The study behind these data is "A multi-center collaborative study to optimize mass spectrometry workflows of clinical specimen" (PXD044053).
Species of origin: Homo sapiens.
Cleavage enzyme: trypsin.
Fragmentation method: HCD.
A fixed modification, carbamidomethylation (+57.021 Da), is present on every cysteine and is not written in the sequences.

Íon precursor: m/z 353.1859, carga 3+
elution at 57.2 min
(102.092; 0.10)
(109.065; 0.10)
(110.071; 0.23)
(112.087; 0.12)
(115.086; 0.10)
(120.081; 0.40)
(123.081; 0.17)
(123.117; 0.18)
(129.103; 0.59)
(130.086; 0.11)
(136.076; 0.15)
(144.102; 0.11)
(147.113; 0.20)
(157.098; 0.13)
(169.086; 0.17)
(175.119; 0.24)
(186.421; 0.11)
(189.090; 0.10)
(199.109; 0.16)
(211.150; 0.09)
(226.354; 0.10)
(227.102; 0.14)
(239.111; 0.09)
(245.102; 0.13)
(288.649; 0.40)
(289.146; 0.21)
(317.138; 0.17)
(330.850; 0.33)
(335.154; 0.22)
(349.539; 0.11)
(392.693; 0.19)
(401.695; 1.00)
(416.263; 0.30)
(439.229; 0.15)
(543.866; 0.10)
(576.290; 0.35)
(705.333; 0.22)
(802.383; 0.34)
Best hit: VGVPEHTYR
Posterior probability: 99%
Modifications: none; Precursor error: +0.6 ppm; Explained intensity: 54%; Cleavages seen: 6 of 8; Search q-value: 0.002; Observed mass: 1056.536 Da; Peptide ends: one end was not made by the enzyme; Stretches of unproven order: V1-G2, T7-Y8
Ion assignments: 110.071 [Imm-H], 112.087 [Imm-R-NH3], 129.103 [a2], 136.076 [Imm-Y], 157.098 [b2], 175.119 [y1], 199.109 [int PE-CO], 227.102 [int PE], 288.649 [y4 2+], 392.693 [y6-H2O 2+], 401.695 [y6 2+], 439.229 [y3], 576.290 [y4], 705.333 [y5], 802.383 [y6]